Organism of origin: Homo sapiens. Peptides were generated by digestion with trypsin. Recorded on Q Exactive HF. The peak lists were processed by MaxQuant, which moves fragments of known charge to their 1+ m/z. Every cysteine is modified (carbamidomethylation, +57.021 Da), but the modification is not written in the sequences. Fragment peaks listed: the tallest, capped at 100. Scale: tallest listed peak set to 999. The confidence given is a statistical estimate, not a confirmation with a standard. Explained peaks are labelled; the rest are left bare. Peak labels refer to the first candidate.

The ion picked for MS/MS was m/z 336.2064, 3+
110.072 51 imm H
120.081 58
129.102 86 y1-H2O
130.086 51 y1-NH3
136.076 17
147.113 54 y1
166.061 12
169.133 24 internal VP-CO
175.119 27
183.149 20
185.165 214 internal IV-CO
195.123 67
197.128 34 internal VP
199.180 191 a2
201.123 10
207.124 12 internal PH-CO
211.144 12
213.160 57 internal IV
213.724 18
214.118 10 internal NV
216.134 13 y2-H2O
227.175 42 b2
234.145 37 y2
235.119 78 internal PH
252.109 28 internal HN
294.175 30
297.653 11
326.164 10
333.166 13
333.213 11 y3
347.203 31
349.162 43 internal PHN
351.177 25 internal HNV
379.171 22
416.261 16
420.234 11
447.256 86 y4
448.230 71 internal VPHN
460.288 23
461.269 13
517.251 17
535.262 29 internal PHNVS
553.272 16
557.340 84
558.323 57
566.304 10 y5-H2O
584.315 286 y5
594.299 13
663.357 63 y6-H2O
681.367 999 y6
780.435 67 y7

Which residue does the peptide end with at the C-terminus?
Lysine, i.e. K.

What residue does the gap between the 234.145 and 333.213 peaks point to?
Gap 99.068: valine (V), residue mass 99.068.

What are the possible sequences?
IIVPHNVSK
Probability: 99%
Competing matches: none found

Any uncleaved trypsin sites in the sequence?
Missed cleavages: none.

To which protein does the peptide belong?
Enhancer of mRNA-decapping protein 3 (EDC3, Q96F86), residues 261 to 269.